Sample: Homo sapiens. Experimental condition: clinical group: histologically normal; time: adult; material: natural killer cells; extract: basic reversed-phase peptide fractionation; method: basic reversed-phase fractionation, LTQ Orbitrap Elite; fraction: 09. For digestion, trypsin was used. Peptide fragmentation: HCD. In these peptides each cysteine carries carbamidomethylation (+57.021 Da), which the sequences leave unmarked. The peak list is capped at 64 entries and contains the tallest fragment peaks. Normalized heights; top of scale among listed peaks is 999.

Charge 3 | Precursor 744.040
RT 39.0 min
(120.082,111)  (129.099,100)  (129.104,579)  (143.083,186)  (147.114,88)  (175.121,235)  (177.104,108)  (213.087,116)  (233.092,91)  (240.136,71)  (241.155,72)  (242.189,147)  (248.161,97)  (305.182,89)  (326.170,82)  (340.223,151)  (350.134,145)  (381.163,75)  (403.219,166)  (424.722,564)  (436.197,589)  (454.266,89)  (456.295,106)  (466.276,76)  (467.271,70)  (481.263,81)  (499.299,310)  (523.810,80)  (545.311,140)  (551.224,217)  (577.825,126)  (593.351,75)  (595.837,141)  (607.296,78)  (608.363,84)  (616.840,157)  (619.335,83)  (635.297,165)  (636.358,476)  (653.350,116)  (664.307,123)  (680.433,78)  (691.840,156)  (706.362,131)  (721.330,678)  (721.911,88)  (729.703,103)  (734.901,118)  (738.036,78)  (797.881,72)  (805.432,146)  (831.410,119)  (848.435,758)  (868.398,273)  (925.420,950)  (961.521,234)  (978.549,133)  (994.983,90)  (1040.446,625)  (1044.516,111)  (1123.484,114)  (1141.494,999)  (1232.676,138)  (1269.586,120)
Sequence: (+43.01)-VVTRHPDLKTDGFGIDTCR [0.99]
Mods: carbamylation on the N-terminus
Formula: C94H152N30O31S
Calculated mass: 2229.0960 Da
From protein: Calpain small subunit 1 (CAPNS1, P04632)
Neutral mass: 2229.098 Da
Residues whose order the peaks leave open: T3-R4, P6-D7, T17-C18
Annotation:
  120.08 imm. F
  143.08 b(1)
  175.12 y(1)
  213.09 internal PD
  242.19 internal LK
  326.17 internal PDL
  424.72 b(7)++
  436.20 y(3)
  454.27 internal PDLK
  481.26 b(8)++
  499.30 b(4)
  545.31 b(9)++
  551.22 y(4)
  595.84 b(10)++
  608.36 a(5)
  619.34 b(5)-NH3
  635.30 y(11)++
  636.36 b(5)
  653.35 b(11)++
  664.31 y(5)
  691.84 y(12)++
  721.33 y(6)
  738.04 parent-H2O+++
  797.88 y(14)++
  831.41 b(7)-NH3
  848.44 b(7)
  868.40 y(7)
  925.42 y(8)
  961.52 b(8)
  994.98 y(17)++
  1040.45 y(9)
  1044.52 y(18)++
  1123.48 y(10)-H2O
  1141.49 y(10)
  1269.59 y(11)